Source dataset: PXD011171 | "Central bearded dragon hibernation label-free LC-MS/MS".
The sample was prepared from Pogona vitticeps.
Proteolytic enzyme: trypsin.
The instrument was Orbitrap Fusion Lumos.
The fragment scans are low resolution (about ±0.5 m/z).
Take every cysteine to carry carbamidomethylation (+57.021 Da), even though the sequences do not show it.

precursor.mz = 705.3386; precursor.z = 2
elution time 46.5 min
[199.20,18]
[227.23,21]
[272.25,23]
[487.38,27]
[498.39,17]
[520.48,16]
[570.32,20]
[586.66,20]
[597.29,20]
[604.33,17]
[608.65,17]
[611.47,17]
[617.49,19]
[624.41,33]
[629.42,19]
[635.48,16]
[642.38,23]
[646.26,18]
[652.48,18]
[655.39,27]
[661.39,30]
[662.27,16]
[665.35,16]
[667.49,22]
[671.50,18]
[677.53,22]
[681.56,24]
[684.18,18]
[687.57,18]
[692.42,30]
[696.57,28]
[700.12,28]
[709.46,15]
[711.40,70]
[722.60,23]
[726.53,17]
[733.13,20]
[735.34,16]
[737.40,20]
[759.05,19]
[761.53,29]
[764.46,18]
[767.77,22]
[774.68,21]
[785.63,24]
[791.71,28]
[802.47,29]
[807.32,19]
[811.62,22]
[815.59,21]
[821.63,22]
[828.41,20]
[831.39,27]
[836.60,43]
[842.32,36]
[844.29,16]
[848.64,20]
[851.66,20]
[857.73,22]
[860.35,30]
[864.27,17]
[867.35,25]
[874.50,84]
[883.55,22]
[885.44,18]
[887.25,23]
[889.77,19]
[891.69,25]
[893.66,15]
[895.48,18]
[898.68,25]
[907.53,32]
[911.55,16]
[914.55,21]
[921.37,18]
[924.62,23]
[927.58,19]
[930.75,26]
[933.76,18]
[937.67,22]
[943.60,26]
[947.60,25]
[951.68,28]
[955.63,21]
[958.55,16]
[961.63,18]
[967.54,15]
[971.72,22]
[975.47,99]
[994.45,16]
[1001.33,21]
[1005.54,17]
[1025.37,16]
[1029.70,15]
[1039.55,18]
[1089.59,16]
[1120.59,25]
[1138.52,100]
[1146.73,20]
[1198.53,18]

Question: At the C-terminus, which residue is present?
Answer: It is arginine (R).

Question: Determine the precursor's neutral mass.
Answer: (m/z − 1.00728) × 2 = 1408.663 Da.

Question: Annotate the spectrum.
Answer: 711.40 -> y7 | 874.50 -> y8 | 975.47 -> y9 | 1138.52 -> y10 | 272.25 -> b3 | 914.55 -> b9 | 967.54 -> b10-H2O | 696.57 -> precursor-H2O++

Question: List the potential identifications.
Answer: SAIYTYGSAAYSR
Reliability: confident, 98%

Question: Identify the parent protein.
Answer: Myomesin-1 isoform X1 (MYOM1, A0ABM5GB75), residues 37 to 49.